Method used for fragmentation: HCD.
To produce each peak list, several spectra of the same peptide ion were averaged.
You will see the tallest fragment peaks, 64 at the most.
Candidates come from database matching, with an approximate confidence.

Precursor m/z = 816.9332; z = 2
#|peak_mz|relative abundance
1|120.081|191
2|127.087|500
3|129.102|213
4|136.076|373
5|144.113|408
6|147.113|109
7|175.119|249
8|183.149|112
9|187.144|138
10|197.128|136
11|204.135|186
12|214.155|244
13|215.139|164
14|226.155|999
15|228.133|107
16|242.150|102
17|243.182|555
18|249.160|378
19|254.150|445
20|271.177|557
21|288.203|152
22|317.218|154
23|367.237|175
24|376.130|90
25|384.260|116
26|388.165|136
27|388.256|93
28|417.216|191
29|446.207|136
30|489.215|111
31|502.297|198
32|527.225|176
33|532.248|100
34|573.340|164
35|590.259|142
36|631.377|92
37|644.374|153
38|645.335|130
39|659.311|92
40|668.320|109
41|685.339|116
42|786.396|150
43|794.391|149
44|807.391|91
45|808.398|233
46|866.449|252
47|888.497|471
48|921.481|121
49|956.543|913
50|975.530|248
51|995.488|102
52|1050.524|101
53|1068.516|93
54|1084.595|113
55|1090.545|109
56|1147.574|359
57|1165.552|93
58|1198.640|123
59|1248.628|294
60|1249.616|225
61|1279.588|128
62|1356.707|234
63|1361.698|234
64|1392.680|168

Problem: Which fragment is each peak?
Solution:
F immonium	120.08
y(1)-H2O	129.10
y(1)	147.11
y(2)	204.14
internal-ALG	242.15
b(2)-H2O	254.15
y(3)	317.22
b(3)-H2O	367.24
y(4)	388.26
y(5)	502.30
y(6)	573.34
y(7)	644.37
y(9)	888.50
y(10)	975.53
y(11)	1090.55
y(12)	1147.57
y(13)	1248.63
y(13)+i	1249.62
y(14)	1361.70

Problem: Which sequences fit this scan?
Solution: K[Carboxy]VLTGDSPFAANALGK
Confidence in the match: 99%

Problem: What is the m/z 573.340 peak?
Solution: Ion y(6) is the peak at m/z 573.340: the last 6 residues (ANALGK), charge 1+.

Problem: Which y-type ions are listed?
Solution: y1, y2, y3, y4, y5, y6, y7, y9, y10, y11, y12, y13 and y14.